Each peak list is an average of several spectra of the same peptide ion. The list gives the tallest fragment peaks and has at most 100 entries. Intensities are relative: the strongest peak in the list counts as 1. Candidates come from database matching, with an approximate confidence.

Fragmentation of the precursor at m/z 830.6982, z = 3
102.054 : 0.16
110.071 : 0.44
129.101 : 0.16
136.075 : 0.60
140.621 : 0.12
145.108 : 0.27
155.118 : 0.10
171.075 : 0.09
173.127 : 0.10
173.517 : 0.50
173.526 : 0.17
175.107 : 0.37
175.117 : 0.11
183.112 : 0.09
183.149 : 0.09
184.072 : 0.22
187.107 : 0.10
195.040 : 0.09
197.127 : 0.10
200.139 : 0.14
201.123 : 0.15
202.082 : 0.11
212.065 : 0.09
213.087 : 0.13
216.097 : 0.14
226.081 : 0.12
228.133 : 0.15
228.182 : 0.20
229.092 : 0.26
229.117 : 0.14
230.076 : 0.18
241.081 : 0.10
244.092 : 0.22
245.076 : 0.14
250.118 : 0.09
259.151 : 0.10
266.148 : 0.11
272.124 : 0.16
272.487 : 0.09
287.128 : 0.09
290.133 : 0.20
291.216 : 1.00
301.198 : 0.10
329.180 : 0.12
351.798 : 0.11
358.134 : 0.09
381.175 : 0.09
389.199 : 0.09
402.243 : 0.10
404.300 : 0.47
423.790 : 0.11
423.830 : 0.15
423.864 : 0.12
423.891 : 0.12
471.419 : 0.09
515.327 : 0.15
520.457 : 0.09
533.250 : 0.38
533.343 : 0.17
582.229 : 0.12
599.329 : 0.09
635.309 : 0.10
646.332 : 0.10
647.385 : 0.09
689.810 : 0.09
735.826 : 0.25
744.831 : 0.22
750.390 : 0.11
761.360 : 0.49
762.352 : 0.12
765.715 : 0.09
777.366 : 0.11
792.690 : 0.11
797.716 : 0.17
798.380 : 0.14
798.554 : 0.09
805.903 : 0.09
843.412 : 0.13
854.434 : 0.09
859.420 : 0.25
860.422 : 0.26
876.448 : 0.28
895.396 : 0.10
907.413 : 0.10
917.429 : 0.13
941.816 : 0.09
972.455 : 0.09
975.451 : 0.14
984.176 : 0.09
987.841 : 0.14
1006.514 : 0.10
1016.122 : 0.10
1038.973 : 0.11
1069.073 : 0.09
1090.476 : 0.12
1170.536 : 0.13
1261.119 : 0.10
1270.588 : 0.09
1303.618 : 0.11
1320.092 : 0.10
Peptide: (itraq4)-W(ox)ADIDVDDDES(ph)INDNEIK(itraq4) (0.99)
Modifications: an iTRAQ 4-plex tag on the N-terminus, oxidation on W1, phosphorylation on S11 and an iTRAQ 4-plex tag on K18 | Calculated monoisotopic mass: 2489.0727 Da | Explained intensity: 28% | Bond coverage: 11 of 17 | Order taken from the database: W1-D3, D9-I12, N13-D14
Assignments:
291.216: y1
761.360: b5
404.300: y2
533.250: b3
876.448: y6
145.108: whole tag
860.422: b6
859.420: y6-NH3
533.343: y3
102.054: imm. E
515.327: y3-H2O
975.451: b7
1090.476: b8
762.352: b5 13C
646.332: b4
647.385: y4

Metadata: Species sampled: Plasmodium falciparum. Peptide fragmentation: HCD.